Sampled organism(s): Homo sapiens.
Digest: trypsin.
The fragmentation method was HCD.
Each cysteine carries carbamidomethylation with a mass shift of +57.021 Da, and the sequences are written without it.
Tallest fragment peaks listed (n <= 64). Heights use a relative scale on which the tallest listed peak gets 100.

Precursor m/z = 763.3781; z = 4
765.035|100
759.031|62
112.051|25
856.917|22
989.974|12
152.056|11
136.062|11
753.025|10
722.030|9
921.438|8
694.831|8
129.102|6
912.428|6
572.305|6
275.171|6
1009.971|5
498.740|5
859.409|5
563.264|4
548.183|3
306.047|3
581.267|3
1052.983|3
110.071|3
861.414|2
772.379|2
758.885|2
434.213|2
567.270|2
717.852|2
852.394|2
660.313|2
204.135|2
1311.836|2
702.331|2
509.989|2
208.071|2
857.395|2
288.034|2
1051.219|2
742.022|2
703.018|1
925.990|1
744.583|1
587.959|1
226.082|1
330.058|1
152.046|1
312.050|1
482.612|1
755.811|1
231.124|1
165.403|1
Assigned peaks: 204.135 y2 +GK, 275.171 y3 +A, 572.305 y6 +PAE, 772.379 y8 +AE, 859.409 y9 +S, 498.740 y10^2 +H, 567.270 y11^2 +H, 694.831 y14^2 +PSA, 856.917 y17^2 +PVQ, 921.438 y18^2 +E, 989.974 y19^2 +H, 660.313 y19^3, 703.018 y20^3 +K, 722.030 y21^3 +G, 765.035 y22^3 +E, 129.102 y1-18, 912.428 y18-18^2, 758.885 parent-18^4, 110.071 immonium H
Proposed sequence: DKKEEKEGKHEPVQPSAHHSAEPAEAGK
ID confidence: 0.99
Modified residues: none | Calculated mass: 3049.4853 Da | Backbone bonds with an ion: 14 of 27 | Order taken from the database: D1-K6, P12-Q14, P15-A17, A21-E22, P23-E25, G27-K28